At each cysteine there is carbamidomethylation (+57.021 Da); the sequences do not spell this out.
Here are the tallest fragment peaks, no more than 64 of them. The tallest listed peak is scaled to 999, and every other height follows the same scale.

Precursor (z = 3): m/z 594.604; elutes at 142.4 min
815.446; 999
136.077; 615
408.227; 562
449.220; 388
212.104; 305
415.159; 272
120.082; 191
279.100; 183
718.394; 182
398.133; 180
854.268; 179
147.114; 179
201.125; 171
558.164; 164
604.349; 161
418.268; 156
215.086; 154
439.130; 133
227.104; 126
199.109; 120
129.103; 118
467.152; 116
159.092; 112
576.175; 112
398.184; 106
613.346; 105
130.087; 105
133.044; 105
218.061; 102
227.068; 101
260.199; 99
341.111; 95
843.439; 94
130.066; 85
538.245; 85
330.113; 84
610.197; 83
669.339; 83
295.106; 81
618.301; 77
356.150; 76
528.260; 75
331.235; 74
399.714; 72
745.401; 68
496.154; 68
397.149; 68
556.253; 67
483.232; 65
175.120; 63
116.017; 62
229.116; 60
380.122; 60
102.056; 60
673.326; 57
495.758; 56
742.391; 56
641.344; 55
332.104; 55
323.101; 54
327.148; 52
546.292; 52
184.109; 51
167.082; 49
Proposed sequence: EDGGGCYDIPNWSALK [confident, 99%]
Calculated mass: 1780.7726 Da; Backbone bonds with an ion: 9 of 15; Source protein: Glycogen debranching enzyme (AGL, P35573); Protein positions: 917-932; Organism: Homo sapiens; Neutral mass: 1780.790 Da
Explained peaks:
102.056: a1
129.103: y1-H2O
130.087: y1-NH3
133.044: immonium C(cam)
136.077: immonium Y
147.114: y1
159.092: immonium W
184.109: internal PN-CO
201.125: y4-NH3++
212.104: internal PN
218.061: internal GC
227.068: b2-H2O
260.199: y2
279.100: internal YD
331.235: y3
332.104: internal GGGC
341.111: b4-H2O
398.133: b5-H2O
398.184: internal PNW
399.714: y7-NH3++
408.227: y7++
418.268: y4
439.130: internal CYD
496.154: internal GCYD
556.253: internal PNWSA
558.164: b6-H2O
576.175: b6
604.349: y5
669.339: internal PNWSAL
718.394: y6
815.446: y7
854.268: b8

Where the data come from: Source species: Homo sapiens. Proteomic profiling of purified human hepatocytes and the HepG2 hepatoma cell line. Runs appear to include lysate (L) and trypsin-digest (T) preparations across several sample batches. Sample conditions: method: Q Exactive, LC-MS/MS. Digestion enzyme: trypsin. MS/MS fragmentation: HCD.